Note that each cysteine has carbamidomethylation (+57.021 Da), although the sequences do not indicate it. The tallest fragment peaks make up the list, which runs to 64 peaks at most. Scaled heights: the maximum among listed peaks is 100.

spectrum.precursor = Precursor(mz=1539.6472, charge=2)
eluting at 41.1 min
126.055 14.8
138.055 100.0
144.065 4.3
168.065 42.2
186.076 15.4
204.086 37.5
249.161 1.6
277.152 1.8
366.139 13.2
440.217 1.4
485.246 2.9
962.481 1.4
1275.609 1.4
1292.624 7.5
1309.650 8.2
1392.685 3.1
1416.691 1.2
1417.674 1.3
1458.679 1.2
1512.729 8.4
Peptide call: YLYLASNHSNK, glycosylated (about 1769 Da of glycan, composition uncertain)
Reliability: fairly high
Could also be: -
Precursor neutral mass: 3077.280 Da
Labelled peaks:
y4: 485.246
b2 +YL: 277.152
b3 +Y: 440.217
b8: 962.481
a2: 249.161
HexNAc fragment: 138.055
HexNAc fragment: 144.065
HexNAc-2H2O: 168.065
HexNAc-H2O: 186.076
HexNAc: 204.086
HexHexNAc: 366.139
Y0: 1309.650
Y1: 1512.729

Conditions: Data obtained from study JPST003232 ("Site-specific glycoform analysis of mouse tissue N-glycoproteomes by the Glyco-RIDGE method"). In terms of species, the sample is from Mus musculus. The study maps site-specific N-glycoforms across six mouse tissues (kidney, liver, pancreas, spleen, stomach, testis) to compare glycan heterogeneity between tissues. It uses an MS1-based glycopeptide detection method (Glyco-RIDGE). Glycopeptides were desialylated and some were fractionated on reversed-phase (ODS) before LC-MS. The sample: material: stomach. Proteins were subjected to digestion with trypsin. The mass spectrometer used for acquisition was LTQ Orbitrap Velos.